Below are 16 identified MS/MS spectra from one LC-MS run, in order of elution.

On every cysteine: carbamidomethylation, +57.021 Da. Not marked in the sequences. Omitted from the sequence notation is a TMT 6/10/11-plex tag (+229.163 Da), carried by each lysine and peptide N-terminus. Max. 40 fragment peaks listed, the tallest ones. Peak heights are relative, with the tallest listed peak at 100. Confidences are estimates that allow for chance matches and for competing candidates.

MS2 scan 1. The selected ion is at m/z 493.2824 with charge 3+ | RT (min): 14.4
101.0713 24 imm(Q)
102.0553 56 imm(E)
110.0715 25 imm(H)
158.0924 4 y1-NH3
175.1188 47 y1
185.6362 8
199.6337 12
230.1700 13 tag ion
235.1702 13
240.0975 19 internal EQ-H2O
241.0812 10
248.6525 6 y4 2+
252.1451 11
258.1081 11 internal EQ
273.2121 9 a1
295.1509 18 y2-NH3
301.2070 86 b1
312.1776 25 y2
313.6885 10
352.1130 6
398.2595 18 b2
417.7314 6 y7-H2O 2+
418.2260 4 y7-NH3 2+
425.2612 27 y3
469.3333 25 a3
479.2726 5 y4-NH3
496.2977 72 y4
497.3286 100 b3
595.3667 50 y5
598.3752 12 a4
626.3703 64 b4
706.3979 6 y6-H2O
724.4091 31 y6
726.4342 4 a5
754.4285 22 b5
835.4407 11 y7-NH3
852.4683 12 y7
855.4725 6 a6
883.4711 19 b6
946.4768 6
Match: APVEQEVAIHR (very strong)
Mods: only the fixed ones
Neutral mass: 1476.825 Da

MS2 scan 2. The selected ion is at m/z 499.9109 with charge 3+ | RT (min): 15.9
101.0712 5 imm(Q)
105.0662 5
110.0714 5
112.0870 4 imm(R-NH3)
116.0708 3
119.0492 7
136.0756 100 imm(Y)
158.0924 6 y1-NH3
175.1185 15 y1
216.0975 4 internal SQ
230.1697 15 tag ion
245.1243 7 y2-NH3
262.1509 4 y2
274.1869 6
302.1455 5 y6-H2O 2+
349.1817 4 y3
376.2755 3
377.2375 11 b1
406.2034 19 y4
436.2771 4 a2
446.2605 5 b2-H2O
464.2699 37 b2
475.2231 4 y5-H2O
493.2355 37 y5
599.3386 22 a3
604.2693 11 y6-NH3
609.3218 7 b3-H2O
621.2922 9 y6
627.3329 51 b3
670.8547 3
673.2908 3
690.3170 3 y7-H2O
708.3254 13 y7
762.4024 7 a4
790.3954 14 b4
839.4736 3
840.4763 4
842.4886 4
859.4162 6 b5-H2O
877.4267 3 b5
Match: FSYYSQSGSSR (very strong)
Mods: only the fixed ones
Neutral mass: 1496.711 Da

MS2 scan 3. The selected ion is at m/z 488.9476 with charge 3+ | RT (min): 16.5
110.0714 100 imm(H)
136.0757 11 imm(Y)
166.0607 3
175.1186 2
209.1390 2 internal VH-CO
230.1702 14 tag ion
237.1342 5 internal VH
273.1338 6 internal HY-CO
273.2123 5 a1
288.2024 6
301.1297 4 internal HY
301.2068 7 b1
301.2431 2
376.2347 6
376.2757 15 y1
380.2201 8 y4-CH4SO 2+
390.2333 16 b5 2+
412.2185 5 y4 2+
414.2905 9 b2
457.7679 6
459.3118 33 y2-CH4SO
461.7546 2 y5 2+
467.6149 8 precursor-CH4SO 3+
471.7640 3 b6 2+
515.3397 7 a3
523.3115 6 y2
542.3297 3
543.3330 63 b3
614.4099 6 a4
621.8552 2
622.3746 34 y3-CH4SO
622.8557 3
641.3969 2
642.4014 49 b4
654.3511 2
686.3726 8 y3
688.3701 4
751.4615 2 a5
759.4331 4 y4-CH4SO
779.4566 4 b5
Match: ALEVHYM[+15.9949]K (very strong)
Mods: oxidation on M7
Neutral mass: 1463.821 Da

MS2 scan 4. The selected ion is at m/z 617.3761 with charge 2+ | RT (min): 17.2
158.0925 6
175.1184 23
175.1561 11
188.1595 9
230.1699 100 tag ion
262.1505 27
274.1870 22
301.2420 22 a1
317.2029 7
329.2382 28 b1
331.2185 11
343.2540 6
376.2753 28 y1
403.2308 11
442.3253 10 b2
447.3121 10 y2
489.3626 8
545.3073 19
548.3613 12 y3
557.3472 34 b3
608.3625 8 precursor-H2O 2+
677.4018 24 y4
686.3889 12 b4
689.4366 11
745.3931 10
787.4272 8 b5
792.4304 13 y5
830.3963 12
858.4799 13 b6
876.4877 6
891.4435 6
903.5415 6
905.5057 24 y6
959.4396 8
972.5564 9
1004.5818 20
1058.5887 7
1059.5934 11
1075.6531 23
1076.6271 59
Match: VLDETAK (very strong)
Mods: only the fixed ones
Neutral mass: 1232.738 Da

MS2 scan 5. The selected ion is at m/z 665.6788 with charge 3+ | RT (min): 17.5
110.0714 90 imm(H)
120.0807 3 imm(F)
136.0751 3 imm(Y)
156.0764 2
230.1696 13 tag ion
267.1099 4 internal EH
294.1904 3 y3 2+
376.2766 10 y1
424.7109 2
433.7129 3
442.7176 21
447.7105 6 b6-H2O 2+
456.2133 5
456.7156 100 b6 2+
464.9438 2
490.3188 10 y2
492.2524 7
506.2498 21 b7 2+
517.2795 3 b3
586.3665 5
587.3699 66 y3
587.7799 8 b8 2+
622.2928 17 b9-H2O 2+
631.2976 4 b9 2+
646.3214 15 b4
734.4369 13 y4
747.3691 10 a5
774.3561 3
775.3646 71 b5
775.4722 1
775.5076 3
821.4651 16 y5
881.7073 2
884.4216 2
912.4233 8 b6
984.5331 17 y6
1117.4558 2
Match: ASEEEHVYSFPNK (very strong)
Mods: only the fixed ones
Neutral mass: 1994.015 Da

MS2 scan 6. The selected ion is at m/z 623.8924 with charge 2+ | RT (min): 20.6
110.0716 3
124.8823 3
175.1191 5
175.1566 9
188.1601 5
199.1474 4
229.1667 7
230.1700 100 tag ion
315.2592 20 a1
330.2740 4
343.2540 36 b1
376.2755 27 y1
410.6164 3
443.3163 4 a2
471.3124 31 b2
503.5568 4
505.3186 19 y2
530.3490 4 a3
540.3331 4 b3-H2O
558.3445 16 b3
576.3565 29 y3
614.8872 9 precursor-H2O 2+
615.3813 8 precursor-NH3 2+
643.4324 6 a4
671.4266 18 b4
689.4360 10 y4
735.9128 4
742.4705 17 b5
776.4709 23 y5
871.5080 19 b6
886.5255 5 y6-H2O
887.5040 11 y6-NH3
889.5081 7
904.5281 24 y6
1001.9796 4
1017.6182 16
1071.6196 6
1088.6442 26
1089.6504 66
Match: LQSLAEK (very strong)
Mods: only the fixed ones
Neutral mass: 1245.770 Da

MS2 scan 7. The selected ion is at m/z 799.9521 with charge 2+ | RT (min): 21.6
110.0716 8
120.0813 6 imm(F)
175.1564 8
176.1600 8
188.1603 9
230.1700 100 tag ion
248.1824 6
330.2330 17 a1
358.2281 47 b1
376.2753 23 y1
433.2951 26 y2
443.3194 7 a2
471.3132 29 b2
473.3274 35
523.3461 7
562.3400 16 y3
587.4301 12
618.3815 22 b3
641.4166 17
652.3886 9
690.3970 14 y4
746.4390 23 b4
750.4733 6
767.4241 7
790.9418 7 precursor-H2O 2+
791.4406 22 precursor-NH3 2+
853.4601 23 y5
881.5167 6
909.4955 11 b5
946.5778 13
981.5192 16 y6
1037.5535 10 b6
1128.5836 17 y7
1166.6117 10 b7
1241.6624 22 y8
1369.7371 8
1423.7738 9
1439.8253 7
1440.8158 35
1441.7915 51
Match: QLFQYQEGK (very strong)
Mods: only the fixed ones
Neutral mass: 1597.890 Da

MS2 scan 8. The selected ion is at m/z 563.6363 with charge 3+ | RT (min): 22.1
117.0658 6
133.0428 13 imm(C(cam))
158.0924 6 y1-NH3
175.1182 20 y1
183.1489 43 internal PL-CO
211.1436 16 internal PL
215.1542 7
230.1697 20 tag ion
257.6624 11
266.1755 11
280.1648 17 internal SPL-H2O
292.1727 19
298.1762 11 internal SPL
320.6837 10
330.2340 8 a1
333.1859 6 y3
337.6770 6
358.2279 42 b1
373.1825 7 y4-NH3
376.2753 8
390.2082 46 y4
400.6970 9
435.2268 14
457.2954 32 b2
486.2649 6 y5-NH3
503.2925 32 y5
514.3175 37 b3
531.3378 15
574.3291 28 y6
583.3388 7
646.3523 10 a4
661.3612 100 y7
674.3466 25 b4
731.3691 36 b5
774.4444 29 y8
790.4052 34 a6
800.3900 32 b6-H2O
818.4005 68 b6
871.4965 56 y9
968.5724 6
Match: QVGCGSPLSALGSAR (very strong)
Mods: only the fixed ones
Neutral mass: 1687.887 Da

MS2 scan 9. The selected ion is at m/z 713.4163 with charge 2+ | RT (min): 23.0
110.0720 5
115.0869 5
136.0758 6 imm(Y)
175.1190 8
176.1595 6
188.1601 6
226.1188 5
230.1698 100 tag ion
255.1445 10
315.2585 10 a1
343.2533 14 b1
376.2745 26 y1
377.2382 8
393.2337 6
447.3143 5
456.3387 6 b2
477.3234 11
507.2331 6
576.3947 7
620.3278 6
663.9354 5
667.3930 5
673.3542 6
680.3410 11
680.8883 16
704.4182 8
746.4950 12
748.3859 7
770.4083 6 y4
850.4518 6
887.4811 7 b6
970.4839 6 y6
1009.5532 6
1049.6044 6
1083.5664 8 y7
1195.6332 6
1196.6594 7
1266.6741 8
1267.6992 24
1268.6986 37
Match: LLAECAYK (strong)
Mods: only the fixed ones
Neutral mass: 1424.818 Da

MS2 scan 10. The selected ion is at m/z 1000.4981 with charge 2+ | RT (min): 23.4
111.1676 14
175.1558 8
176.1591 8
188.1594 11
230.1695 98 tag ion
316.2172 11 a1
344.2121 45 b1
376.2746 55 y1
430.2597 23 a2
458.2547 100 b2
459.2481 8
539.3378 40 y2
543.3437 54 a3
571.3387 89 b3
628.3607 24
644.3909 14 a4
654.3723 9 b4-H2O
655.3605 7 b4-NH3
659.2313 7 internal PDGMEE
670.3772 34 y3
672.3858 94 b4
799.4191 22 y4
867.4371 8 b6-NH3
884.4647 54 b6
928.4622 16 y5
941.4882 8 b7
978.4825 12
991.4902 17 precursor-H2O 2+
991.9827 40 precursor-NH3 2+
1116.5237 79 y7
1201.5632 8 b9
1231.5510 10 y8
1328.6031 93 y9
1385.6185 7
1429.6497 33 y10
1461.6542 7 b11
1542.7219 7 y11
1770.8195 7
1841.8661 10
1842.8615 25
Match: NNITPDGMEEMYK (very strong)
Mods: only the fixed ones
Neutral mass: 1998.982 Da

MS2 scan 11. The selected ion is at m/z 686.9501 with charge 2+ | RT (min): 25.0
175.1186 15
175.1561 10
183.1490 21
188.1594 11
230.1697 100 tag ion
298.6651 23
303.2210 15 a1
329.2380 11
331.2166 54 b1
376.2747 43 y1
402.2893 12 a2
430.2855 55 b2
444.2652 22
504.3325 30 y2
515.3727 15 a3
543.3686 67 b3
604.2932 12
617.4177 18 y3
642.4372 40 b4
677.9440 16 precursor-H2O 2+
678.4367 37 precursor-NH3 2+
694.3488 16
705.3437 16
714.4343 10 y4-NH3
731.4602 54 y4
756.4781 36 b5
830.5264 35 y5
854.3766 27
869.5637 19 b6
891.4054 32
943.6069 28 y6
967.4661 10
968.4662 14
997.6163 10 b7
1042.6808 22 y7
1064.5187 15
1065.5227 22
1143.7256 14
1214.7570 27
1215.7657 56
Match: TVLVNLQK (very strong)
Mods: only the fixed ones
Neutral mass: 1371.886 Da

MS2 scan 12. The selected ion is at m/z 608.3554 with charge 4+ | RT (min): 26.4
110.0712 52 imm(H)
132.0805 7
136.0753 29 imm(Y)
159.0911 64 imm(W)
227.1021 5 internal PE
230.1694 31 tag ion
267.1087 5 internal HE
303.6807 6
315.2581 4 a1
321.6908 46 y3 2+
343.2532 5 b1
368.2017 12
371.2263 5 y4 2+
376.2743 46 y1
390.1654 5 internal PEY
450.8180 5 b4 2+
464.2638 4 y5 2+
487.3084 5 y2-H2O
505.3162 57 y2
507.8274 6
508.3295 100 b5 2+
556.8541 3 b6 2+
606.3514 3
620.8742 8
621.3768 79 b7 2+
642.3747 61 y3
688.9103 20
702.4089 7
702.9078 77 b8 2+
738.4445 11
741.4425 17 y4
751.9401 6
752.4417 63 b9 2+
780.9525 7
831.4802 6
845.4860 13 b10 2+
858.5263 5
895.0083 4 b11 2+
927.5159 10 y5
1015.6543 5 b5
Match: LSLKDPEYVWVHEK (very strong)
Mods: only the fixed ones
Neutral mass: 2429.392 Da

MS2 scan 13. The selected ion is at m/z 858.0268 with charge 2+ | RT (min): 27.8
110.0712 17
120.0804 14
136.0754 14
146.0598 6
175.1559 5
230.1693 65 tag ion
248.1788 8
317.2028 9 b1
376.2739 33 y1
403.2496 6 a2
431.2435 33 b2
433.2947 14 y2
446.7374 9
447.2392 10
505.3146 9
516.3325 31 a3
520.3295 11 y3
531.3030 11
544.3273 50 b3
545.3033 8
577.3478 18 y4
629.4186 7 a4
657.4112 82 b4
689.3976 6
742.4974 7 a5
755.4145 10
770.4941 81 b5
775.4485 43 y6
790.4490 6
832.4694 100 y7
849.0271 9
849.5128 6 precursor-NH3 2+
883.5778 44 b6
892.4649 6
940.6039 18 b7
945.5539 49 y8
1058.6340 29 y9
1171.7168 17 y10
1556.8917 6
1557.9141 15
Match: SNILLLGPTGSGK (very strong)
Mods: only the fixed ones
Neutral mass: 1714.039 Da

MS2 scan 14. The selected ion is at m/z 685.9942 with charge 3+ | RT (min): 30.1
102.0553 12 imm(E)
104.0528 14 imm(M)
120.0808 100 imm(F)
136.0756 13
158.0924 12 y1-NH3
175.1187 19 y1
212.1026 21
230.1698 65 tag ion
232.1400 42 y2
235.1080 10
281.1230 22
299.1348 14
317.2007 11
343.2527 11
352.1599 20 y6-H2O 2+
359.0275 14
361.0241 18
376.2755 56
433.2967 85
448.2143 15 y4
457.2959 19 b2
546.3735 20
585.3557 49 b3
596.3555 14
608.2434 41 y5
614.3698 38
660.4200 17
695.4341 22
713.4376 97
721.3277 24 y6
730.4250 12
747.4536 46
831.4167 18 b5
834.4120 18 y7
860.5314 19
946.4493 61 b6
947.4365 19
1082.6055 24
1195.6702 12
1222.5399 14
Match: NLQMDDFELLCTDGR (very strong)
Mods: only the fixed ones
Neutral mass: 2054.961 Da

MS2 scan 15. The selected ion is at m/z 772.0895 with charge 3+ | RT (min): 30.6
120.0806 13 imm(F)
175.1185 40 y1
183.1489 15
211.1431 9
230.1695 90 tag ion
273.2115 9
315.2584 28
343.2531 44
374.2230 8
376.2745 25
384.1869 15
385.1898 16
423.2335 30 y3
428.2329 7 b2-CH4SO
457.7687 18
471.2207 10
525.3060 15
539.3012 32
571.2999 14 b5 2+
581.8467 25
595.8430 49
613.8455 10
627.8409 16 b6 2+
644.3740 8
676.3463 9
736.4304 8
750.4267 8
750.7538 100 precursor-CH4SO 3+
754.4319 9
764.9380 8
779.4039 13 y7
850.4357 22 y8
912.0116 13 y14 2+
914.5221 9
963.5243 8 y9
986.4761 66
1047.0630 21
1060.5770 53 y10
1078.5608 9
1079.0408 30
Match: M[+15.9949]DKEYLPIAGLADFTR (very strong)
Mods: oxidation on M1
Neutral mass: 2313.247 Da

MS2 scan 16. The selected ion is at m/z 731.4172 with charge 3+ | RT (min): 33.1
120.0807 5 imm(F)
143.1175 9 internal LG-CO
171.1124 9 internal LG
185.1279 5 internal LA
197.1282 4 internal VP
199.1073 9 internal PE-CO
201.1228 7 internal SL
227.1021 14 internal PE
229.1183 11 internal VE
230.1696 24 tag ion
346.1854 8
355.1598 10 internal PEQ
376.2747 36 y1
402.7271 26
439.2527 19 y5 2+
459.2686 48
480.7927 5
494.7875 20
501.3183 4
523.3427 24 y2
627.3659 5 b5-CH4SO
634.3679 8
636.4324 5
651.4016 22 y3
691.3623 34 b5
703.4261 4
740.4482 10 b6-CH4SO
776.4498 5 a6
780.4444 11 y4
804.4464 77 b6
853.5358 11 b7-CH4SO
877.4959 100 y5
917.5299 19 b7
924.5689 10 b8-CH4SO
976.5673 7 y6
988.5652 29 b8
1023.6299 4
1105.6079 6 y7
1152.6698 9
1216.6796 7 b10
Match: M[+15.9949]GSLGLLAVEVPEQFK (very strong)
Mods: oxidation on M1
Neutral mass: 2191.230 Da

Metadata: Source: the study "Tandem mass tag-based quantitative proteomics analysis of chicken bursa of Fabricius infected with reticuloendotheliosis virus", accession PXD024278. This sample is of Gallus gallus origin. Recorded for this sample: strain: specific-pathogen-free chicken; material: bursa of Fabricius; fraction: 5. The digest was prepared with trypsin. Mass spectrometer: Q Exactive Plus. Fragmentation method: HCD.